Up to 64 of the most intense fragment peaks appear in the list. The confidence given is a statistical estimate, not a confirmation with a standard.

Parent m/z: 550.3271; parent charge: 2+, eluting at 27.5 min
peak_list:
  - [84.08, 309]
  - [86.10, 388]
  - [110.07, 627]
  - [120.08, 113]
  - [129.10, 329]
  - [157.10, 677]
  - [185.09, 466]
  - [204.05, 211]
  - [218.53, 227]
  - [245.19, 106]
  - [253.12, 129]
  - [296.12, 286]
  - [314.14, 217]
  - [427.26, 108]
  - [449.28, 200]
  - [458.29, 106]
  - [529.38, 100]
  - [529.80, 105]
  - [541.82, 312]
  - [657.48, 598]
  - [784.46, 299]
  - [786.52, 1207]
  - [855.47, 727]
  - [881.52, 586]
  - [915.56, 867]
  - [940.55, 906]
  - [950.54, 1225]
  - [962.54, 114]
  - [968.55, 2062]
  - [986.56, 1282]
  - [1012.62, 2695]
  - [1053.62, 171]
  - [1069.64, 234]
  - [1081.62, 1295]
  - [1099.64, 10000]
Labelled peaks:
ion	m/z
imm K-NH3	84.08
imm L/I	86.10
a2	157.10
b2	185.09
y2	245.19
b3-H2O	296.12
b3	314.14
y7-H2O^2	449.28
y7^2	458.29
y4	529.38
prec-NH3^2	541.82
y5	657.48
y6	786.52
b7	855.47
y7	915.56
b8-H2O	950.54
b8	968.55
y8	1012.62
prec	1099.64
Suggested sequence: SPEEKRKII - 0.99
PTMs: none; Mass error: -0.1 ppm; Backbone bonds with an ion: 7 of 8; Source protein: GMP synthase [glutamine-hydrolyzing] (GMPS, P49915); Order taken from the database: R6-K7

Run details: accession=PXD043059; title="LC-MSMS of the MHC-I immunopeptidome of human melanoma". The specimen is from Homo sapiens. The sample: extract: MHC class I immunoprecipitated peptides. No protease step here; the peptides were measured undigested. Acquisition was done on orbitrap.